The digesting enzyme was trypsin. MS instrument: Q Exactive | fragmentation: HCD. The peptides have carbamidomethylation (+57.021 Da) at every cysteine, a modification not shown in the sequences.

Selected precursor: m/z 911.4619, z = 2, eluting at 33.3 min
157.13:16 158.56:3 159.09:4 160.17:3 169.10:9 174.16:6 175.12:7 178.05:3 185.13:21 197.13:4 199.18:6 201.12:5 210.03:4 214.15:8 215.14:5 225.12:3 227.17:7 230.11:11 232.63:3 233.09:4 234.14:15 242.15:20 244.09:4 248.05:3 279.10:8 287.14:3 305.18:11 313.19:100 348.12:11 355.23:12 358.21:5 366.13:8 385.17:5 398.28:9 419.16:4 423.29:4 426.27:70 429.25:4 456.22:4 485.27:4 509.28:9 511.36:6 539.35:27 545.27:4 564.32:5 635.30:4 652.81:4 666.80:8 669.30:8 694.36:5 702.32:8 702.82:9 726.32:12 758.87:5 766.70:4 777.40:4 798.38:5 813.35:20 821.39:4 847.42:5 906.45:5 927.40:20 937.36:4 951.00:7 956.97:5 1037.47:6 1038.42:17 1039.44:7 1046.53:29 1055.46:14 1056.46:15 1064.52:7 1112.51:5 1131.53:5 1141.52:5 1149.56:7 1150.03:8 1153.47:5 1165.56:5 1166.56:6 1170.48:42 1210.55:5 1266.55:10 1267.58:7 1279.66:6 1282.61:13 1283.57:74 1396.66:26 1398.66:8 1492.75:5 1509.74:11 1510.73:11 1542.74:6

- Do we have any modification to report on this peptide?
  The answer is no.

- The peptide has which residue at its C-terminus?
  K, lysine.

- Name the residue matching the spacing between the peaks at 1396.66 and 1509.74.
  Observed difference: 113.08. Matching residue: leucine or isoleucine (L/I). Residue mass: 113.08.

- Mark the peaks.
  y2 (234.14), y3 (305.18), y6 (669.30), y7 (726.32), y8 (813.35), y9 (927.40), y10 (1055.46), y11 (1170.48), y12 (1283.57), y13 (1396.66), y14 (1509.74), b2 (185.13), b3 (313.19), b4 (426.27), b5 (539.35), y10-NH3 (1038.42), y11-NH3 (1153.47), a2 (157.13), a4 (398.28), a5 (511.36), int(LI-CO) (199.18), int(IQ-CO) (214.15), int(LI) (227.17), int(IQ) (242.15), int(DQ) (244.09), int(IQL) (355.23), y10 iso1 (1056.46)

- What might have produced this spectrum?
  AIQLILDQNSGCGFASK (99%)

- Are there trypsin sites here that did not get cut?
  No.